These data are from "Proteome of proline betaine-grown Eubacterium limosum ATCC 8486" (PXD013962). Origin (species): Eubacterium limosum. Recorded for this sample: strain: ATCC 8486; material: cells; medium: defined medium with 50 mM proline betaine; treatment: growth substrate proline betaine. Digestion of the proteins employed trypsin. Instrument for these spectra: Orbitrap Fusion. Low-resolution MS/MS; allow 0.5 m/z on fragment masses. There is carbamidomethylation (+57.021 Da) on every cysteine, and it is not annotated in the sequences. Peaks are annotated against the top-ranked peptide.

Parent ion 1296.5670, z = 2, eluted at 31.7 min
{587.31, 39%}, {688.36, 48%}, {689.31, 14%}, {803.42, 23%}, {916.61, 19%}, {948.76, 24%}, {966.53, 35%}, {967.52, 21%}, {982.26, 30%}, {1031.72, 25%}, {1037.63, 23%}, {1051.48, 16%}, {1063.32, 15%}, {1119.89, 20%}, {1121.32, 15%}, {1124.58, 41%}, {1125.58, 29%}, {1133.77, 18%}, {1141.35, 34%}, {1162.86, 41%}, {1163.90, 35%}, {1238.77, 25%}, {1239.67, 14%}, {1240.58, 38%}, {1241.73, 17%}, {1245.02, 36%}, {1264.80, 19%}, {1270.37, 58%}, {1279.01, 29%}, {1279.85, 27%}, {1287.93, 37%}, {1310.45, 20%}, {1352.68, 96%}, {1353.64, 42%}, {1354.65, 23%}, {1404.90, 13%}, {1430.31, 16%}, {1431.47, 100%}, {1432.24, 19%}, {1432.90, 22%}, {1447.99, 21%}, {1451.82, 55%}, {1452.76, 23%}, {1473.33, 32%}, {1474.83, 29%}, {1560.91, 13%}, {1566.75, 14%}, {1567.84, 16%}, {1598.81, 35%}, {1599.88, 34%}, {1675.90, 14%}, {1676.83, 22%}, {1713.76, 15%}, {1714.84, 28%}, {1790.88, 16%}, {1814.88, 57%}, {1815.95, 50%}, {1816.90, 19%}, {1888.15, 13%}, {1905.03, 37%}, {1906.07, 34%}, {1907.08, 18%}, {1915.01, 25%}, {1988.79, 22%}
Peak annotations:
m/z 587.31: y5
m/z 688.36: y6
m/z 803.42: y7
m/z 966.53: y8
m/z 1037.63: y9
m/z 1124.58: y10
m/z 1238.77: y11
m/z 1352.68: y12
m/z 1451.82: y13
m/z 1598.81: y14
m/z 1713.76: y15
m/z 1814.88: y16
m/z 1240.58: b11
m/z 1988.79: b18-NH3
m/z 1287.93: prec-H2O^2
m/z 689.31: y6 iso1
m/z 967.52: y8 iso1
m/z 1125.58: y10 iso1
m/z 1239.67: y11 iso1
m/z 1241.73: b11 iso1
m/z 1353.64: y12 iso1
m/z 1452.76: y13 iso1
m/z 1599.88: y14 iso1
m/z 1815.95: y16 iso1
Shortlist:
#1 LM(+15.99)DTSDVTDFVNNSAYDTPDLDK [0.99]
Chemical formula: C109H166N26O45S | Intensity explained: 45% | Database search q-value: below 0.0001 | Neutral mass: 2591.119 Da | Residues the ladder does not order: L1-V7, P19-K23